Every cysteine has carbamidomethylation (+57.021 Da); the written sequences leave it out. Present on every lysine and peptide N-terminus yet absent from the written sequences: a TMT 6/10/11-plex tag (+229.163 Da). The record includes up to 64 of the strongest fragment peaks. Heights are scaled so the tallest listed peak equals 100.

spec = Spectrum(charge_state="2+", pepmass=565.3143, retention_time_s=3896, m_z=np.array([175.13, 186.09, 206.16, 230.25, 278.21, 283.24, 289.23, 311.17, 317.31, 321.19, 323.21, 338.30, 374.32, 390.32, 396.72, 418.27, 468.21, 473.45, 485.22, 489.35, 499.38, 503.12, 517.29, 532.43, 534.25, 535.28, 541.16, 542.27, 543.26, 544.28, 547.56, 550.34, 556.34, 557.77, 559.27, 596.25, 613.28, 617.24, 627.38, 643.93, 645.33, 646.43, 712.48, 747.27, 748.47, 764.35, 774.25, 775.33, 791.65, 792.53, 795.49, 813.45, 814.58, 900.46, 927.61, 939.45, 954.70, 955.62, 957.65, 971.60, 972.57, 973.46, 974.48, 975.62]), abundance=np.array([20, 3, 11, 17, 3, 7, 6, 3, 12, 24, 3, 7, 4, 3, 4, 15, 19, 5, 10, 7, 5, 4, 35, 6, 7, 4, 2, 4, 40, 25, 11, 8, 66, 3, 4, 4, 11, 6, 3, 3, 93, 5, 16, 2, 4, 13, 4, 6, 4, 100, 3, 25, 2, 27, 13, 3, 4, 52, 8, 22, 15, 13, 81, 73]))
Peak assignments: y1 +R = 175.13, y2 +Y = 338.30, y3 +F = 485.22, y4 +Q = 613.28, y5 +V = 712.48, y6 +T = 813.45, b1 +S = 317.31, b2 +T = 418.27, b3 +V = 517.29, b4 +Q = 645.33, b5 +F = 792.53, b6 +Y = 955.62, y2-NH3 = 321.19, y3-NH3 = 468.21, y4-NH3 = 596.25, y6-H2O = 795.49, b3-H2O = 499.38, b4-H2O = 627.38, b5-NH3 = 775.33, a1 = 289.23, a2 = 390.32, a3 = 489.35, a6 = 927.61, precursor-H2O 2+ = 556.34, b4 13C = 646.43, y6 13C = 814.58
Sequences that fit:
1. STVQFYR 0.99
Molecular formula: C49[13C]4H81N12[15N]O14 | Precursor mass error: +0.9 ppm | Explained intensity: 55% | Bonds covered: 6 of 6 | Species: Paratrimastix pyriformis | Order not fixed by the main ion series: none

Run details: Sample source (organism): Paratrimastix pyriformis. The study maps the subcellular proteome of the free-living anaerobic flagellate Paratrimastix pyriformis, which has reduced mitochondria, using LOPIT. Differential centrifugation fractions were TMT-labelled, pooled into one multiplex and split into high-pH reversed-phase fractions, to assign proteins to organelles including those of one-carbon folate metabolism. Peptides were generated by digestion with trypsin. Instrument: Orbitrap Fusion, CID. Expect fragment mass errors of up to 0.5 m/z.